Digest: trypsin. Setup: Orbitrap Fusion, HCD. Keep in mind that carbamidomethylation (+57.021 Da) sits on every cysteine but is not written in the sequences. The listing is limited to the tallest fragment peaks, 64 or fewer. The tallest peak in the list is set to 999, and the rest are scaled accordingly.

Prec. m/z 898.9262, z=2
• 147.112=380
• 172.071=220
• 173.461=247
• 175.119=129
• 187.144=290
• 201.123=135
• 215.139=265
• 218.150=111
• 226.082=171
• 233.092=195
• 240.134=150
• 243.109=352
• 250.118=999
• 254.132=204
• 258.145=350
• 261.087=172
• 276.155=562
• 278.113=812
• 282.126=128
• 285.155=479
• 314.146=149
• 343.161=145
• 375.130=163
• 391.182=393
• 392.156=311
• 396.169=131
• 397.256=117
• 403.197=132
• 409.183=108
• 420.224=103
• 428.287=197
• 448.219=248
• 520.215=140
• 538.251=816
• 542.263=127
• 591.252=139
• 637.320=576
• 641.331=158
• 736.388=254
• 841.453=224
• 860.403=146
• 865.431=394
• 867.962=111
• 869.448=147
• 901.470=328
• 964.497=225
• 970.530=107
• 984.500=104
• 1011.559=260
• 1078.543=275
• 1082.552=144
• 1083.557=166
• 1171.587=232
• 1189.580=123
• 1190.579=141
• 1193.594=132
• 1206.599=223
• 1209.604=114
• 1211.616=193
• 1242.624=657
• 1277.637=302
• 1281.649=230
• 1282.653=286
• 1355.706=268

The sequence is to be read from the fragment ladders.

The neutral mass is 1795.838 Da for the 2+ precursor at m/z 898.9262.

y ladder, read from the C-terminal end, beginning with water plus a proton (19.018):
y1 147.112: +128.094 = K
y2 276.155: +129.043 = E
y3 391.182: +115.027 = D
y4 538.251: +147.069 = F
y5 637.320: +99.069 = V
y6 736.388: +99.068 = V
y7 865.431: +129.043 = E
y8 964.497: +99.066 = V
y9 1078.543: +114.046 = N
y10 1206.599: +128.056 = Q
y11 1277.637: +71.038 = A
From: last y ion; to: whole peptide (MH+); difference: 519.21 = residues not identified by this step

b fragments, read from the N-terminus, starting with one proton (1.007):
b2 278.113: +277.106 = a mass that would fit N + Y
b3 392.156: +114.043 = N
b4 520.215: +128.059 = Q
b5 591.252: +71.037 = A

Putting the steps together: [277.106]NQAQNVEVVFDEK. This is not a full sequence.

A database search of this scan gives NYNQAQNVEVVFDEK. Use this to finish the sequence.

The gap of 277.106 is NY, calculated 277.106.
Peptide mass: 1795.838 Da (calculated).

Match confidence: very high
Assignments:
y1 147.112
y2 276.155
y3 391.182
y4 538.251
y5 637.320
y6 736.388
y7 865.431
y8 964.497
y9 1078.543
y10 1206.599
y11 1277.637
b2 278.113
b3 392.156
b4 520.215
b5 591.252
y2-H2O 258.145
y10-NH3 1189.580
b2-NH3 261.087
b3-NH3 375.130
a2 250.118
internal NQ 243.109
internal NQA 314.146
internal NVE 343.161
y10-NH3+i 1190.579